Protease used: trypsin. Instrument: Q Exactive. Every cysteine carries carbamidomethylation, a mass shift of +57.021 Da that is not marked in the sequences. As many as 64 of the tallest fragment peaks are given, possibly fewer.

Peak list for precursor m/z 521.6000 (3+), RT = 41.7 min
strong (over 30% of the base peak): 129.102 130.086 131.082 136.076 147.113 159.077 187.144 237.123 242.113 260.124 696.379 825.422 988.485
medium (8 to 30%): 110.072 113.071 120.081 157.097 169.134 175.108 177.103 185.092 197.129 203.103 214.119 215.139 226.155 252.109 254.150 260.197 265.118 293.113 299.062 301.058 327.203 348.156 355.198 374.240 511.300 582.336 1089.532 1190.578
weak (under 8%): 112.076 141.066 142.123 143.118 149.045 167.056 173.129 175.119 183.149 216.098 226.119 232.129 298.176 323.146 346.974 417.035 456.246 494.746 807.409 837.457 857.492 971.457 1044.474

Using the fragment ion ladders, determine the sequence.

Neutral mass 1561.778 Da (precursor m/z 521.6000, 3+).

Beginning at water plus a proton (19.018), read the y ions from the C-terminus:
y1 147.113: +128.095 = K
y2 260.197: +113.084 = L/I
y3 374.240: +114.043 = N
y4 511.300: +137.060 = H
y5 582.336: +71.036 = A
y6 696.379: +114.043 = N
y7 825.422: +129.043 = E
y8 988.485: +163.063 = Y
y9 1089.532: +101.047 = T
y10 1190.578: +101.046 = T
Last y ion to MH+: 372.21 = a gap, not read here

b fragments, read from the N-terminus, starting with one proton (1.007):
b2 159.077: +158.070 = a gap consistent with A + S, or G + T
b3 260.124: +101.047 = T

Given the precursor mass, the b ion at 260.124 and the y ion at 1190.578 break bonds that are 113.09 apart: L/I

Partial sequence: <gap 158.070>TLTTYENAHNLK. Mass does not tell L from I, so L stands for either.

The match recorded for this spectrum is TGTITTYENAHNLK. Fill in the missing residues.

TG accounts for the 158.070 gap (calc. 158.069).
Whole peptide: calculated 1561.774 Da, measured 1561.778.

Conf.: very strong
Identified fragments: 110.072: immonium H, 129.102: y1-H2O+, 130.086: y1-NH3+, 131.082: a2+, 136.076: immonium Y, 141.066: b2-H2O+, 147.113: y1+, 159.077: b2+, 175.108: int TT-CO, 185.092: int TT-H2O, 187.144: int TI-CO, 197.129: int TI-H2O, 203.103: int TT, 215.139: int TI, 232.129: a3+, 237.123: int TY-CO, 242.113: b3-H2O+, 252.109: int HN, 260.124: b3+, 260.197: y2+, 265.118: int TY, 293.113: int YE, 323.146: int NAH, 355.198: b4-H2O+, 374.240: y3+, 456.246: b5-H2O+, 494.746: y8++, 511.300: y4+, 582.336: y5+, 696.379: y6+, 807.409: y7-H2O+, 825.422: y7+, 971.457: y8-NH3+, 988.485: y8+, 1089.532: y9+, 1190.578: y10+